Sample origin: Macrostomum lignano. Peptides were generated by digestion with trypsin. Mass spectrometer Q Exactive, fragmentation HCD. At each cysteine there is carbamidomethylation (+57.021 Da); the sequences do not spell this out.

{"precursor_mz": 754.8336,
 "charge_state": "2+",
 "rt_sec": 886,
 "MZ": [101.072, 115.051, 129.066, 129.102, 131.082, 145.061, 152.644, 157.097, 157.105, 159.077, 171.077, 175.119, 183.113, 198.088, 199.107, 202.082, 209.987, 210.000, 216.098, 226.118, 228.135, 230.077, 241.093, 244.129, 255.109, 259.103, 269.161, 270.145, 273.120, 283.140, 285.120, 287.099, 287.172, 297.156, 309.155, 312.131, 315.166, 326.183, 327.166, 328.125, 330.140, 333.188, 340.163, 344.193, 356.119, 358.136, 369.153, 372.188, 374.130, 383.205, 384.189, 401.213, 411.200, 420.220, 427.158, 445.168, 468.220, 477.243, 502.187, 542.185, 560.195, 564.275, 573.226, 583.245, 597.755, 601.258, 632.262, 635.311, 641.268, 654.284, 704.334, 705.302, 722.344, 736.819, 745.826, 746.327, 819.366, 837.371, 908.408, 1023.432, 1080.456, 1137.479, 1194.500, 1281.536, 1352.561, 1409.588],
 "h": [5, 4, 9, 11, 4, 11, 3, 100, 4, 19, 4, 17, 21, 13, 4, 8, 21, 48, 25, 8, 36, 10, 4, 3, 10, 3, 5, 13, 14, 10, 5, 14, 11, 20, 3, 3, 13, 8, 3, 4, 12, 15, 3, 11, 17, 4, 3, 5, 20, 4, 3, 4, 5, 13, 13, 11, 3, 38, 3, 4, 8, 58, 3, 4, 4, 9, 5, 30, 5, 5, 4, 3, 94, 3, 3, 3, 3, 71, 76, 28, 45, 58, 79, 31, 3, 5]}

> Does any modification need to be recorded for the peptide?
None to report.

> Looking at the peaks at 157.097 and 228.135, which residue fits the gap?
The observed gap, 71.038, agrees with the residue mass of alanine (A), 71.037.

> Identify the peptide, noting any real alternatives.
VGASGGGDADSASGSGTR
Confidence: secure, 99%

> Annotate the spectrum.
internal GA-CO (101.072), internal GG (115.051), internal GA (129.066), a2 (129.102), internal AS-CO (131.082), internal SG (145.061), b2 (157.097), internal AS (159.077), y1 (175.119), internal GAS-H2O (198.088), internal SGG (202.082), internal GAS (216.098), b3 (228.135), internal GGD (230.077), internal SGGG (259.103), internal GASG (273.120), internal GGGD (287.099), a4 (287.172), b4-H2O (297.156), b4 (315.166), y3 (333.188), a5 (344.193), b5 (372.188), b6-H2O (411.200), y4 (420.220), b7-H2O (468.220), y5 (477.243), y6 (564.275), b8-H2O (583.245), y14²⁺ (597.755), b8 (601.258), y15-H2O²⁺ (632.262), y7 (635.311), y15²⁺ (641.268), b9-H2O (654.284), y8-H2O (704.334), y17²⁺ (705.302), y8 (722.344), parent-H2O²⁺ (745.826), parent-NH3²⁺ (746.327), y9-H2O (819.366), y9 (837.371), y10 (908.408), y11 (1023.432), y12 (1080.456), y13 (1137.479), y14 (1194.500), y15 (1281.536), y16 (1352.561), y17 (1409.588)

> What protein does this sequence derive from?
Chromo domain-containing protein (BOX15_Mlig008021g2, A0A267GPB3), residues 108 to 125; it is shared, with other genes numbering 2.

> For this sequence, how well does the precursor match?
From the calculated m/z, 754.8322, an error of +1.8 ppm follows.

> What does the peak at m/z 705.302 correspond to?
m/z: 705.302 | Ion: y17²⁺ | Description: the last 17 residues (GASGGGDADSASGSGTR), charge 2+

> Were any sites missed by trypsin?
No, none.